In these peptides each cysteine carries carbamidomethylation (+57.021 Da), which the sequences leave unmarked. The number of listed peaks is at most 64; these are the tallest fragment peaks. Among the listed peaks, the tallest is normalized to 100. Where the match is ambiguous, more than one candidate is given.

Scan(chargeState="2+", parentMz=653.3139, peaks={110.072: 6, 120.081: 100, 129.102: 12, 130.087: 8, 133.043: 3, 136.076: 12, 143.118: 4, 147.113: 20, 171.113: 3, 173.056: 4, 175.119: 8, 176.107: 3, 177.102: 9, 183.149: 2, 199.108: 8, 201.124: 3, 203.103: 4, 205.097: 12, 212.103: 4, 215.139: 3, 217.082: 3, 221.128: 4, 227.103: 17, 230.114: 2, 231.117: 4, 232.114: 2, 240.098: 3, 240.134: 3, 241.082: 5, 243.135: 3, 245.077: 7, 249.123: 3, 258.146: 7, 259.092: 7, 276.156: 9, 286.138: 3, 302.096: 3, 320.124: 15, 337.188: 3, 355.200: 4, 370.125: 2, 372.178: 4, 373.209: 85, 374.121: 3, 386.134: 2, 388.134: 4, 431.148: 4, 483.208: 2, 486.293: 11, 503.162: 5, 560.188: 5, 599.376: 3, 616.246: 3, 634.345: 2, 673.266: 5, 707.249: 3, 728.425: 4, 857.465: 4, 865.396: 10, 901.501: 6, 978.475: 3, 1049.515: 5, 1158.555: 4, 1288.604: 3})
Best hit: FGDEEEIIPEK, confident, 99%
Molecular formula: C58H88N12O22
Calculated monoisotopic mass: 1304.6136 Da
Share of listed intensity explained: 75%
Source protein: Splicing factor 45 (LOC118279090, A0A9R0ERX5)
Position in protein: 137-147
Organism: Spodoptera frugiperda
Residues whose order the peaks leave open: none
What each peak is:
120.081  imm F
129.102  y1-18
130.087  y1-17
147.113  y1
173.056  int GD
177.102  a2
199.108  int PE-28
205.097  b2
215.139  int EI-28
217.082  int DE-28
227.103  int PE
241.082  int EE-18
243.135  int EI
245.077  int DE
258.146  y2-18
259.092  int EE
276.156  y2
302.096  int GDE
320.124  b3
355.200  y3-18
370.125  int EEE-18
372.178  int EEI
373.209  y3
374.121  int DEE
388.134  int EEE
486.293  y4
503.162  int DEEE
599.376  y5
707.249  b6
728.425  y6
857.465  y7
1158.555  y10

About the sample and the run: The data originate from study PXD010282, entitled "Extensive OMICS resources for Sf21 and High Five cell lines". Species listed for the study: Spodoptera frugiperda and Trichoplusia ni. Recorded for this sample: strain: Sf21; material: cells; extract: tryptic peptides, high pH reversed-phase prefractionated; method: MaxQuant Andromeda peak list, HCD FTMS. Peptides were produced with trypsin as the protease. Fragment m/z values are singly charged equivalents where a charge could be assigned, and as recorded otherwise.